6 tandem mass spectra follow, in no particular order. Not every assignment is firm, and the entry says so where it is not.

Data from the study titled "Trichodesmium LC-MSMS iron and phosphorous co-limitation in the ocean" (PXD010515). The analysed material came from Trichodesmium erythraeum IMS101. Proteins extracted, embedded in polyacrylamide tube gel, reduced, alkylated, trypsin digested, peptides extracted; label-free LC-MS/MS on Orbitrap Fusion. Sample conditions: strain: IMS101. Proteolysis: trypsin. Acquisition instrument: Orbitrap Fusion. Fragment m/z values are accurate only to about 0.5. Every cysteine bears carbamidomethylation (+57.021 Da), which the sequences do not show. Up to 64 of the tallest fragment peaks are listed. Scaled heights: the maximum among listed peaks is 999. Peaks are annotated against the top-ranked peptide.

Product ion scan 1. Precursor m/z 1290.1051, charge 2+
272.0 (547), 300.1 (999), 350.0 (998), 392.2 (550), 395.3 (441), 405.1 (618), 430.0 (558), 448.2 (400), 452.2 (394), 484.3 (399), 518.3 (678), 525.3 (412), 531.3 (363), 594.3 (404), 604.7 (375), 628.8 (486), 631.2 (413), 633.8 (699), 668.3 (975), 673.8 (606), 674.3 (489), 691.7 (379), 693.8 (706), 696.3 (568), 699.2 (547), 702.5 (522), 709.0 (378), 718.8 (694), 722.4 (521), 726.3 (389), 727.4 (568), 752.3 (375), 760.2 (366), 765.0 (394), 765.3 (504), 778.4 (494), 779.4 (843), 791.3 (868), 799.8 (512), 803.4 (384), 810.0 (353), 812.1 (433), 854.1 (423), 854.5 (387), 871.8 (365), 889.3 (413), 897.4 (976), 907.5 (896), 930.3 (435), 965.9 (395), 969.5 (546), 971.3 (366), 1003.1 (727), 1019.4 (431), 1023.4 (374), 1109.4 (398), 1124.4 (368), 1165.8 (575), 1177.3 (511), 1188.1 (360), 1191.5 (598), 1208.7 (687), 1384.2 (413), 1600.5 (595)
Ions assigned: none made
What it could be: unknown

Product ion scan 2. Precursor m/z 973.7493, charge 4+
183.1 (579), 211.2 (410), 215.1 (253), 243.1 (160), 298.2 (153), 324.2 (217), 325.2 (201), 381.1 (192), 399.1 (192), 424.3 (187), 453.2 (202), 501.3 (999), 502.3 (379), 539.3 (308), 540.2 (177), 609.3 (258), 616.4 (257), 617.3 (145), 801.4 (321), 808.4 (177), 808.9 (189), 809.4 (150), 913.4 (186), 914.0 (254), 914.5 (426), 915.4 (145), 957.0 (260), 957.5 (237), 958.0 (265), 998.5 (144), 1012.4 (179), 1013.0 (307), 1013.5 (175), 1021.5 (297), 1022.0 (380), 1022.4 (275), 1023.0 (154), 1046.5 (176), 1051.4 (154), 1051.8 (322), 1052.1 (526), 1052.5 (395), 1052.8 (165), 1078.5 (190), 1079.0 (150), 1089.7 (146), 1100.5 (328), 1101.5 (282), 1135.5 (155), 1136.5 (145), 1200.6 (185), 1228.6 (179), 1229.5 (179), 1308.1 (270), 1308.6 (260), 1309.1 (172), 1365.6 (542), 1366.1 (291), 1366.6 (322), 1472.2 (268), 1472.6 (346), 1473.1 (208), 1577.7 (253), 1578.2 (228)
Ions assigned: 215.1: a2+; 243.1: b2+; 399.1: b4-H2O+; 501.3: y5+; 502.3: y5+ 13C; 609.3: b6-H2O+; 616.4: y6+; 801.4: y8+; 808.4: y15++; 913.4: y17++; 914.5: y9+; 915.4: y9+ 13C; 957.0: y18++; 1022.0: y19++; 1046.5: b11-H2O+; 1051.8: y30+++; 1078.5: y20++; 1100.5: y11+; 1101.5: y11+ 13C; 1135.5: y21++; 1228.6: y12+; 1308.1: y24++; 1365.6: y13+; 1472.2: y28++
What it could be:
- ELSSPLLPLGGVDSEENIESPIHLHQGEIGQN[+0.9840]GGIVR (prob. 95%)

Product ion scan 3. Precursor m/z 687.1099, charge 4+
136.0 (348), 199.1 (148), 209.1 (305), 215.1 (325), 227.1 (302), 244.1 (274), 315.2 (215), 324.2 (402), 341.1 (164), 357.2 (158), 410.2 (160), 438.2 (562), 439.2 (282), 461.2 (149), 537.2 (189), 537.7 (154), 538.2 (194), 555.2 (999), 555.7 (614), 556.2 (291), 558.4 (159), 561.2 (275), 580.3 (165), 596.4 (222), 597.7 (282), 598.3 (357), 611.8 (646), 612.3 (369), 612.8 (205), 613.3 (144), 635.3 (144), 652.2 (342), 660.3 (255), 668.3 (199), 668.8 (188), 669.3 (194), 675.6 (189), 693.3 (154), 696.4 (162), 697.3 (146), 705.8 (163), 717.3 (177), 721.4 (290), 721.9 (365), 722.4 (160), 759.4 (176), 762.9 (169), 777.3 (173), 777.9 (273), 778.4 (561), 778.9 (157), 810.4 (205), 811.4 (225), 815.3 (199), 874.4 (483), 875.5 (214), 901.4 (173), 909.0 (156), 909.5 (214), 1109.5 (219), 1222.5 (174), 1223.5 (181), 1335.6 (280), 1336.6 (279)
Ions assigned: 209.1: b2+; 227.1: y2-NH3+; 244.1: y2+; 315.2: y3+; 438.2: y8++; 555.2: b10++; 561.2: y5+; 611.8: b11++; 660.3: y6+; 668.3: b12++; 705.8: y13++; 717.3: b13++; 759.4: y7+; 762.9: y14++; 777.3: b7+; 778.4: y21+++ or b21+++; 874.4: y8+; 875.5: y8+ 13C; 1109.5: b10+; 1222.5: b11+; 1335.6: b12+; 1336.6: b12+ 13C
What it could be:
- AHGFNIHFGQIIPPENVDVVM[+15.9949]VAPK (prob. 99%)

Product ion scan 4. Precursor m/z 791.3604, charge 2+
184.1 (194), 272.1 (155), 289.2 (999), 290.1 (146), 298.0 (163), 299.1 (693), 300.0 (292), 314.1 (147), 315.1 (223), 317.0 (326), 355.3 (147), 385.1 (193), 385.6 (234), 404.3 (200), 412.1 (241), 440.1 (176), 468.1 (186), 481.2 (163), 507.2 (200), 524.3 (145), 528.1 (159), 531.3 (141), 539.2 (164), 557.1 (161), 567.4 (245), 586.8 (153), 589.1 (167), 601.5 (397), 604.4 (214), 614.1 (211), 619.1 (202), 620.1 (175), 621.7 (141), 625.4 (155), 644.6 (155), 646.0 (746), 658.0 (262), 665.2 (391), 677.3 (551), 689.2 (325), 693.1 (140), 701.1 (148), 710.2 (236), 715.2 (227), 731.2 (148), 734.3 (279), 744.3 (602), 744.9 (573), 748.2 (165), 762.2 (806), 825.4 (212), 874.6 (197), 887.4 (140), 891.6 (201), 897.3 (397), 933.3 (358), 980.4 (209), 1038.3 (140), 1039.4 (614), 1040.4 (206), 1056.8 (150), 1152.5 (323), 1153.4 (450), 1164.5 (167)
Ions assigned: 272.1: y2-NH3+; 289.2: y2+; 299.1: b3-H2O+; 317.0: b3+; 404.3: y3+; 412.1: b4-H2O+; 677.3: y12++; 734.3: y6+; 897.3: y7+; 1039.4: y9+; 1040.4: y9+ 13C; 1152.5: y10+
What it could be:
- DNSIIAAYDQSN[+0.9840]NR (prob. 85%)
- DNSIIAAYDQSNN[+0.9840]R (prob. 10%)
The doubt is over which residue is modified.

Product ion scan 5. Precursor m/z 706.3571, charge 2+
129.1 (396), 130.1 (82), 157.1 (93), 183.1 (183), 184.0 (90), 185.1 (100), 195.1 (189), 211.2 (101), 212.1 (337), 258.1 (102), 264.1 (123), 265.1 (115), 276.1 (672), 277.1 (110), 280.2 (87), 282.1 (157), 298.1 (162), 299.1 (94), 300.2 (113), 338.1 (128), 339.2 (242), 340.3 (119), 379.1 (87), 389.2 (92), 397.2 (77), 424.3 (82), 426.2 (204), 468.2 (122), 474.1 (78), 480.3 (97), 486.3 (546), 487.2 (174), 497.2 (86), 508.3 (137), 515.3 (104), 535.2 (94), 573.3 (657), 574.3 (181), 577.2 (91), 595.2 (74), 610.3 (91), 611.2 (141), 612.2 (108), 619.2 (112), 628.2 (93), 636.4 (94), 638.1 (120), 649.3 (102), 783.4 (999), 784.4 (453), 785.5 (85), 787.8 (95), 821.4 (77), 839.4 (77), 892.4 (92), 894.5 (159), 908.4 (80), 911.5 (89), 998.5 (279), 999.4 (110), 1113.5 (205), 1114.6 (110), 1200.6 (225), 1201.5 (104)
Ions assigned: 195.1: b2-NH3+; 212.1: b2+; 258.1: y2-H2O+; 276.1: y2+; 282.1: b3-NH3+; 299.1: b3+; 389.2: y3+; 397.2: b4-NH3+; 486.3: y4+; 487.2: y4+ 13C; 573.3: y5+; 574.3: y5+ 13C; 611.2: b6-H2O+; 649.3: y12++; 783.4: y7+; 784.4: y7+ 13C; 821.4: b8-H2O+; 839.4: b8+; 894.5: y8-NH3+; 908.4: b9-H2O+; 911.5: y8+; 998.5: y9+; 999.4: y9+ 13C; 1113.5: y10+; 1114.6: y10+ 13C; 1200.6: y11+; 1201.5: y11+ 13C
What it could be:
- NPSN[+0.9840]SQPISPIKE (prob. 98%)

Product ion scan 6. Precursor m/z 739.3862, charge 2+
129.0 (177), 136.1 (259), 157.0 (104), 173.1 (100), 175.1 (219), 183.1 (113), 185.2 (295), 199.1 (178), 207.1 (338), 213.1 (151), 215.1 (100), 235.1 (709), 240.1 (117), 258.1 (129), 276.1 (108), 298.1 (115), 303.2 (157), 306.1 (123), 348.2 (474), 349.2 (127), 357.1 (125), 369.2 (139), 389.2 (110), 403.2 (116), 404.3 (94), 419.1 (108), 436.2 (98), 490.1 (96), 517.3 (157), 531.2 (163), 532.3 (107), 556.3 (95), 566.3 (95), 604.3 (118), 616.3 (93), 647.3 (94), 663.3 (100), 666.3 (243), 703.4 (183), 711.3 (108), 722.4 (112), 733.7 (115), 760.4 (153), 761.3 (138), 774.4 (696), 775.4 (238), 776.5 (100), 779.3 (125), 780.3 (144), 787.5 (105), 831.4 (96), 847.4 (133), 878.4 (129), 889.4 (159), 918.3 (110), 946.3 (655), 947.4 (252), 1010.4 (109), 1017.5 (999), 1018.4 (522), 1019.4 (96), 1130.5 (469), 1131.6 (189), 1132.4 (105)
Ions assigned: 175.1: y1+; 207.1: a2+; 235.1: b2+; 348.2: b3+; 517.3: y4+; 532.3: b5+; 616.3: y5+; 703.4: y6+; 774.4: y7+; 889.4: y8+; 946.3: y9+; 947.4: y9+ 13C; 1017.5: y10+; 1018.4: y10+ 13C; 1130.5: y11+; 1131.6: y11+ 13C
What it could be:
- YALLAGDASVLNDR (prob. 99%)